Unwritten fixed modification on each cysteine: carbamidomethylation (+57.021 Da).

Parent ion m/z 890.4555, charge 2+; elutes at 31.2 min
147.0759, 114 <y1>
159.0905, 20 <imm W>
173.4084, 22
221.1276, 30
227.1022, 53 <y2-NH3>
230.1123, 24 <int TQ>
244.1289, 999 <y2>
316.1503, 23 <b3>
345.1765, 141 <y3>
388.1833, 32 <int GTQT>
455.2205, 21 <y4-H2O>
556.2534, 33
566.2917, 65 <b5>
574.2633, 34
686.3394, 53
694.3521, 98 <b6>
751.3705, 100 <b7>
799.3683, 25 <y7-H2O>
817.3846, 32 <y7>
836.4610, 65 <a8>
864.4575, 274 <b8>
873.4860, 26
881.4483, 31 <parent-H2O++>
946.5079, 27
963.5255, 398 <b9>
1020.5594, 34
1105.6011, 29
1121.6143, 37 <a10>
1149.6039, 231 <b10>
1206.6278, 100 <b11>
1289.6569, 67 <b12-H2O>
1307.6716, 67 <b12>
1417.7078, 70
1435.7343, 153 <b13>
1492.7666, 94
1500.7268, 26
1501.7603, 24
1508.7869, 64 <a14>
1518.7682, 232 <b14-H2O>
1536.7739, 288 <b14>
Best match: VTDLHQGIVWGTQTPQ, very high, 99%
Modifications: none
Formula: C79H122N22O25
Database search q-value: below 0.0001
From protein: NAD dependent epimerase/dehydratase family protein (FEAC_10160, A0A0D8FYD1)
Protein positions: 184-199
Taxon: Ferrimicrobium acidiphilum
Cleavage: one end was not made by the enzyme
Residues the ladder does not order: V1-D3, L4-H5

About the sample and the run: Organism of origin: Ferrimicrobium acidiphilum DSM 19497. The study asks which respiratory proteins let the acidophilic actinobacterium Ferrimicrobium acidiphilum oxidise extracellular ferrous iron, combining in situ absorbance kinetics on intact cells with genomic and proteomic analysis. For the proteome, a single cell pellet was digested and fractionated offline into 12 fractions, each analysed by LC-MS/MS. Sample details: strain: DSM 19497; material: cells. The protease here was trypsin. Setup: Orbitrap Fusion, HCD.